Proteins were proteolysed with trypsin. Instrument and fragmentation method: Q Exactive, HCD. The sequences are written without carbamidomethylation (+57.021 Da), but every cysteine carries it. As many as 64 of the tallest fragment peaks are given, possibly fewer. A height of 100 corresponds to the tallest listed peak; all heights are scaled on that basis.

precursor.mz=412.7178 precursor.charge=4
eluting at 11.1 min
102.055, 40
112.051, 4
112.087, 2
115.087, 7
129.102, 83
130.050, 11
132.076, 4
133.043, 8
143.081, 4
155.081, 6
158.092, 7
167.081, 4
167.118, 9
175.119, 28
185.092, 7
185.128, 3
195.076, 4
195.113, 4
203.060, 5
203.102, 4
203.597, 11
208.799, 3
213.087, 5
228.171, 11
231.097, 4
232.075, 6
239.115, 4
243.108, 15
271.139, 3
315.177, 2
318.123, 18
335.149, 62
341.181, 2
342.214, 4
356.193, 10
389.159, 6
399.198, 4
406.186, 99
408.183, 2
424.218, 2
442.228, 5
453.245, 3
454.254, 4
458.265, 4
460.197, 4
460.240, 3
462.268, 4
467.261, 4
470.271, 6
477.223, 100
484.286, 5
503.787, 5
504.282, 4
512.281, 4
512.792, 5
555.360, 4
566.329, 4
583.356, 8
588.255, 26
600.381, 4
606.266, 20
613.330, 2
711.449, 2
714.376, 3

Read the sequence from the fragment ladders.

The precursor is at m/z 412.7178, its charge is 4+, and its neutral mass is 1646.842 Da.

With water plus a proton (19.018) as the starting point, the y ladder from the C-terminus reads:
y1 175.119: +156.101 = R
y2 335.149: +160.030 = C(+57.02)
y3 406.186: +71.037 = A
y4 477.223: +71.037 = A
y5 606.266: +129.043 = E
Gap between the last y ion and the whole peptide (MH+): 1041.58 = a stretch that the mass alone does not identify

Starting from a proton (1.007), the b series reads from the N-terminus:
b2 228.171: +227.164 = a gap that could be K + V
b3 342.214: +114.043 = N
b4 470.271: +128.057 = Q
b5 583.356: +113.085 = L/I
b6 711.449: +128.093 = K

Across the two ladders, b 711.449 to the complement of y 606.266: 331.14 = a stretch that the mass alone does not identify

Result: [227.164]NQLK[331.14]EAACR, incomplete where a mass is shown. L = Leu or Ile.

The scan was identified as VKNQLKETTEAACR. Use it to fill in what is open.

- VK: calculated 227.163, observed 227.164
- ETT: calculated 331.138, observed 331.14
Total: 1646.841 Da calculated, 1646.842 Da from the precursor.

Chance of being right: 0.95
Other candidates: KVNQLKETTEAACR, probability 0.05
Fragment assignments (top candidate):
477.22,y4
406.19,y3
335.15,y2
102.06,imm. E
175.12,y1
588.26,y5-H2O
606.27,y5
318.12,y2-NH3
243.11,int. NQ
228.17,b2
203.60,y3^2
356.19,int. NQL
583.36,b5
133.04,imm. C(cam)
158.09,y1-NH3
115.09,int. AA-CO
185.09,int. TT-H2O
232.08,int. AC
389.16,y3-NH3
470.27,b4
512.79,b9-H2O^2
484.29,int. KNQL
213.09,int. ET-H2O
342.21,b3
566.33,b5-NH3
203.10,int. TT
462.27,b8-H2O^2
143.08,int. AA
555.36,a5
239.12,y4^2
231.10,int. ET
460.20,y4-NH3
453.25,b4-NH3
460.24,int. KETT
112.09,imm. R-NH3
613.33,b11-NH3^2
711.45,b6